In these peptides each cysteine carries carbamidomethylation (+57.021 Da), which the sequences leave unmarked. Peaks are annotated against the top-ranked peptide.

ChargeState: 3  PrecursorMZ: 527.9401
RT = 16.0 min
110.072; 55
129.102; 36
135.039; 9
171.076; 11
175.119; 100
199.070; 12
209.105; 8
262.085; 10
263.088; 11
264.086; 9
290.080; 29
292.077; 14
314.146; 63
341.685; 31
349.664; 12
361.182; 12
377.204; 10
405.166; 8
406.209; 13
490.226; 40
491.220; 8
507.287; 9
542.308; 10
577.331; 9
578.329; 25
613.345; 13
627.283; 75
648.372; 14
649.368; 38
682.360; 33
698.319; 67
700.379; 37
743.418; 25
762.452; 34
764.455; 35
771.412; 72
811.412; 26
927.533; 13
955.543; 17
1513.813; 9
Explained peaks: y1+ (175.12) | y5+ (627.28) | b9+ (771.41) | y6+ (698.32) | y5++ (314.15) | imm. H (110.07) | y4+ (490.23) | b8+ (700.38) | b8-H2O+ (682.36) | b8-H2O++ (341.69) | y7+ (811.41) | a9+ (743.42) | b11+ (955.54) | y7++ (406.21) | a11+ (927.53) | b7+ (613.35) | y3+ (361.18) | y6++ (349.66) | b6+ (542.31) | b9-H2O++ (377.20) | internal AH (209.11)
Potential peptides:
  RGVATGASALAHEADR (99%)
PTMs: none; Error: -2.2 ppm; Intensity explained: 69%; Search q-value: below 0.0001; Protein match: Phosphoenolpyruvate carboxylase (ppc, Q9A871); Residues: 587-602; Species: Caulobacter vibrioides; Neutral mass: 1580.798 Da

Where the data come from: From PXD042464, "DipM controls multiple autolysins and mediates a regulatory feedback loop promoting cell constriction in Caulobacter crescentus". Sample organism: Caulobacter vibrioides. The sample: strain: NA1000 derivative; material: cells; extract: anti-FLAG co-immunoprecipitation after formaldehyde crosslinking. enzyme=trypsin. MS instrument: Q Exactive Plus | fragmentation: HCD.